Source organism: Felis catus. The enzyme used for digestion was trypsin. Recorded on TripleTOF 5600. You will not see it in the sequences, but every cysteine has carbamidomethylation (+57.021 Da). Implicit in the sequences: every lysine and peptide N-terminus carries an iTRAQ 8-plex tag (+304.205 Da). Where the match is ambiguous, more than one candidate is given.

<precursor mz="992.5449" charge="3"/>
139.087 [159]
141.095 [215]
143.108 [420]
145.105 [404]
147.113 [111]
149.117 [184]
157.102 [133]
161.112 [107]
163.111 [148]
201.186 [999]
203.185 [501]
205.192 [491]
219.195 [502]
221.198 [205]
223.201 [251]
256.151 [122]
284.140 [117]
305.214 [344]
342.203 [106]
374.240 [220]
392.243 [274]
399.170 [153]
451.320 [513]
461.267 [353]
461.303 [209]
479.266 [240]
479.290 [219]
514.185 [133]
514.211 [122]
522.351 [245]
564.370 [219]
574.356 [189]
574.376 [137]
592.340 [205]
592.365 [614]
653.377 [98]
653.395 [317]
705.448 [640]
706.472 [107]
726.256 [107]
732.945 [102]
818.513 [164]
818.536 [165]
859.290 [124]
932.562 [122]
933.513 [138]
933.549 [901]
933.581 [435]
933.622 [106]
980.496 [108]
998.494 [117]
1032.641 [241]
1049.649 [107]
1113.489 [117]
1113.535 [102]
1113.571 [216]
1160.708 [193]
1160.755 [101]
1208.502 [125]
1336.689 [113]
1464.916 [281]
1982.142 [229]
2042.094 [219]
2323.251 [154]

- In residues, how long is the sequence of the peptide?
  18 residues in total.

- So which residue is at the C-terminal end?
  K = lysine.

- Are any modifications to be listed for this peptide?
  No, none to report.

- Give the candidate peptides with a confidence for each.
  SSILLDVKPWDDETDMAK (near certain)

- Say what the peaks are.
  cleaved tag at 305.21, internal-LLD at 342.20, b1 at 392.24, y1 at 451.32, b2-H2O at 461.27, y2 at 522.35, a3 at 564.37, b3-H2O at 574.36, b3 at 592.37, y3 at 653.40, b4 at 705.45, b5 at 818.54, b6 at 933.55, y6-H2O at 980.50, y6 at 998.49, b7 at 1032.64, y7 at 1113.54, b8 at 1464.92, b15 at 2323.25

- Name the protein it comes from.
  Elongation factor 1-beta (EEF1B2, A0ABI7ZC41), residues 140 to 157.

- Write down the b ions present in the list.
  b1, b3, b4, b5, b6, b7, b8 and b15.

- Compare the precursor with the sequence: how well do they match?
  Error in ppm: +1.3 (calculated m/z 992.5436).

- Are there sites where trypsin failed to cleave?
  No missed sites.